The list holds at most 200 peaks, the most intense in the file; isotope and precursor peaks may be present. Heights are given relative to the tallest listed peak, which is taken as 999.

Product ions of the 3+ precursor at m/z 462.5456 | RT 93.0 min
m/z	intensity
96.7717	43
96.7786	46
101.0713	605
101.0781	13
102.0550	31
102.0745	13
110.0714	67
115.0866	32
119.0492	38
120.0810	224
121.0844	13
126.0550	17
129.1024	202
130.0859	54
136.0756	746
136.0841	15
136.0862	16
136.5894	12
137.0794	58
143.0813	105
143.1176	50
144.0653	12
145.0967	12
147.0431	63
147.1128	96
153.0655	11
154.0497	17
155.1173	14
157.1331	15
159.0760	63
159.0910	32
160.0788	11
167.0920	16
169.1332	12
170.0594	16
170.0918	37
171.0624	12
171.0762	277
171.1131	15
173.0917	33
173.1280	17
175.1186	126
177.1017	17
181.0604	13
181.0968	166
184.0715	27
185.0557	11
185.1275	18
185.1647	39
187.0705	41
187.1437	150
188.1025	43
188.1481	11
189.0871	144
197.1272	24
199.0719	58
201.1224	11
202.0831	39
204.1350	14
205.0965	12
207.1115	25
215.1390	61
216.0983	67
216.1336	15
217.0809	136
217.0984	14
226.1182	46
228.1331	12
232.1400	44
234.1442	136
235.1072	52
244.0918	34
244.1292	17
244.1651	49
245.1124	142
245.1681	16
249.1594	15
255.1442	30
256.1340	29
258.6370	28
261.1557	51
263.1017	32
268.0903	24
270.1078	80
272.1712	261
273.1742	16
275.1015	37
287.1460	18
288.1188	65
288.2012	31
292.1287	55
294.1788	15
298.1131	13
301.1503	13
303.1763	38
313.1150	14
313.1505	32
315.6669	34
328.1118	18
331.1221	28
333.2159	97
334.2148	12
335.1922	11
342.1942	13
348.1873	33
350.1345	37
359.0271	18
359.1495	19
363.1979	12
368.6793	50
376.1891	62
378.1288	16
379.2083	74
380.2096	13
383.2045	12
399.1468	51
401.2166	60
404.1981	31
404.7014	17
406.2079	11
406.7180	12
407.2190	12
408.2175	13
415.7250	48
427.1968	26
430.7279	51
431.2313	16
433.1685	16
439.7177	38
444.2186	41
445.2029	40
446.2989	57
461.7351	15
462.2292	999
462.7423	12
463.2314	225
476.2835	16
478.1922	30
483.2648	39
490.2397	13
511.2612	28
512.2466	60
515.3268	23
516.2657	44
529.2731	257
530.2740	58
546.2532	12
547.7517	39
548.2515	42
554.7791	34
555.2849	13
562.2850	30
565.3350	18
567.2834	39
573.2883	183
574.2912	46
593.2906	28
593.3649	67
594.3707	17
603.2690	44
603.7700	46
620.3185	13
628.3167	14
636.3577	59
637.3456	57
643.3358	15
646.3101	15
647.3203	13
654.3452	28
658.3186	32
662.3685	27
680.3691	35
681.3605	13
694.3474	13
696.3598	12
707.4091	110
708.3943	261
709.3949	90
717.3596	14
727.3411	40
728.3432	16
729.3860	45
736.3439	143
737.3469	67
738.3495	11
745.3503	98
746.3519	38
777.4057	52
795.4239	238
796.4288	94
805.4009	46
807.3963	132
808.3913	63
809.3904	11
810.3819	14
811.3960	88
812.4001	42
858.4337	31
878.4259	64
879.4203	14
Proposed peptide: YQDTAAYGHFGR 99%
Modified residues: none | Formula: C62H84N18O19 | Theoretical neutral mass: 1384.6160 Da | Precursor mass error: -0.8 ppm | Backbone bonds with an ion: 10 of 11 | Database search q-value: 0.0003
Identified fragments:
y1: 175.1186
y2: 232.1400
y3: 379.2083
y4: 516.2657
y4^2: 258.6370
y5: 573.2883
y5^2: 287.1460
y6^2: 368.6793
y7^2: 404.1981
y8: 878.4259
y8^2: 439.7177
y9^2: 490.2397
y10^2: 547.7517
b2: 292.1287
y11-17^2: 603.2690
b2-17: 275.1015
int TAA-18: 226.1182
int TAA: 244.1292
int DTA-18: 270.1078
int DTA: 288.1188
immonium Q: 101.0713
immonium H: 110.0714
immonium F: 120.0810
immonium Y: 136.0756
immonium Q M+1: 102.0745
immonium F M+1: 121.0844
y3 M+1: 380.2096
y7^2 M+1: 404.7014
y10^2 M+1: 548.2515
y5 M+1: 574.2912
y11-17^2 M+1: 603.7700

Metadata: Conditions of this sample: organism: Synechococcus; treatment: cyanophage infection. Peptides were produced with trypsin as the protease. Instrument: Q Exactive; fragmentation: HCD.